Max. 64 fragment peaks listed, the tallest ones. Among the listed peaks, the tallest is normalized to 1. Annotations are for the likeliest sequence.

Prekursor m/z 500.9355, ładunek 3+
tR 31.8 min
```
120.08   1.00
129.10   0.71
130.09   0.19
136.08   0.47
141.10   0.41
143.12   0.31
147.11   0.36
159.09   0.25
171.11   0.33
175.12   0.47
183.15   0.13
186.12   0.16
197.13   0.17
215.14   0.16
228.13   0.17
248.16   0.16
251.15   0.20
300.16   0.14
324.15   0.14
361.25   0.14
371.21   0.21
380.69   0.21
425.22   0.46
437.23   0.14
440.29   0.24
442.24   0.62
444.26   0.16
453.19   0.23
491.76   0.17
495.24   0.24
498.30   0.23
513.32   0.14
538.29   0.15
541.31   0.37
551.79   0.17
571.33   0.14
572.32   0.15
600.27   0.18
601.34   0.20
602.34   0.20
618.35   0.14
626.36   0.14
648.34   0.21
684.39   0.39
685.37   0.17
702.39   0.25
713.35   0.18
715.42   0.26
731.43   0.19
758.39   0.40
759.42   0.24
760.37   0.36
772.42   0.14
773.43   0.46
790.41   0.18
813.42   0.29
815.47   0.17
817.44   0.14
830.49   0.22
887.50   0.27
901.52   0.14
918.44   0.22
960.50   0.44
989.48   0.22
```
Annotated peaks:
147.11 y(1) +K
248.16 y(2) +T
361.25 y(3) +I
498.30 y(4) +H
684.39 y(5) +W
813.42 y(6) +E
960.50 y(7) +F
371.21 b(3) +K(+57.02)AN
442.24 b(4) +A
541.31 b(5) +V
129.10 y(1)-H2O
130.09 y(1)-NH3
120.08 b(2)-H2O(2+)
425.22 b(4)-NH3
513.32 a(5)
437.23 WHI internal
453.19 EWH internal
159.09 immonium W
Best match: K(+57.02)ANAVFEWHITK
Confidence: 80%
Close rivals: (+57.02)-KANAVFEWHITK (prob. 10%)
These differ only in where the modification sits.
Protein: Peroxisomal multifunctional enzyme type 2 (Hsd17b4, P51660)
Position in protein: 644-655
Neutral mass: 1499.785 Da

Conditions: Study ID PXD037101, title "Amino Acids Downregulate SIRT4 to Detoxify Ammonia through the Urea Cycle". Species of origin: Mus musculus. Sample conditions: material: liver; extract: carbamyl-lysine peptide immunoenrichment. Proteins were cut into peptides with trypsin. Tandem mass spectra were obtained on Orbitrap Fusion Lumos by means of HCD fragmentation.